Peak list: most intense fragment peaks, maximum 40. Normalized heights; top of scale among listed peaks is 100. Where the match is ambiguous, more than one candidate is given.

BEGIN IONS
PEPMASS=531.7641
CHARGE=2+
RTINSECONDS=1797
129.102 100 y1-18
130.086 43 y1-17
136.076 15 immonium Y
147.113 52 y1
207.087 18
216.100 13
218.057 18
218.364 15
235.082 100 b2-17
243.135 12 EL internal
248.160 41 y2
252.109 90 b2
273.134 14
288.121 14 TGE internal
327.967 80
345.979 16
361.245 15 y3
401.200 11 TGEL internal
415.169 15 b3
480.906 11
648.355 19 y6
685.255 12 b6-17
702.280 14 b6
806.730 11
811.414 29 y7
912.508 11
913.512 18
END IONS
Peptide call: NHYTGELTK (confidence 99%)
Bonds covered: 5 of 8; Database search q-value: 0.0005

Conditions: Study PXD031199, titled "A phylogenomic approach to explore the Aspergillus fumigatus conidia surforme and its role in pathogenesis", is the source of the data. The sample: material: conidial surface peptides (trypsin shaving); medium: potato dextrose agar. Enzymatic digestion was performed using trypsin. The spectra were recorded on Q Exactive HF.